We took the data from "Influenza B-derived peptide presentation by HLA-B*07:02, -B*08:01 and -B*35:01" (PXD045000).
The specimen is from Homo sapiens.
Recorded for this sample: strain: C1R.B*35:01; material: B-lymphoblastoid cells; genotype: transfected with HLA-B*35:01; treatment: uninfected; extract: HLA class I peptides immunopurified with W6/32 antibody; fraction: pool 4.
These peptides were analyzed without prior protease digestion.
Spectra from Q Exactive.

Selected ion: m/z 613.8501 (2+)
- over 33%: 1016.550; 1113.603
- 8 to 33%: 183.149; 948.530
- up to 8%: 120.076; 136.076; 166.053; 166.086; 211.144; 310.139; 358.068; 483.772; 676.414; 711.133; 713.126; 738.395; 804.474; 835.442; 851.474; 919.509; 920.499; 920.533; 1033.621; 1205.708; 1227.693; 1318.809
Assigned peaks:
| m/z | ion |
|---|---|
| 166.086 | y1 +F |
| 676.414 | y5 |
| 804.474 | y6 +Q |
| 1016.550 | y8 +PD |
| 1113.603 | y9 +P |
| 211.144 | b2 +IP |
| 835.442 | b7 |
| 948.530 | b8 +L |
| 183.149 | a2 |
| 920.533 | a8 |
| 310.139 | int PPD |
Assignment: IPPDQQRLIF [0.99]
Molecular formula: C57H91N15O15 | Calculated monoisotopic mass: 1225.6819 Da | Precursor mass error: +3.0 ppm | Explained intensity: 87% | Bonds covered: 7 of 9 | Neutral mass: 1225.686 Da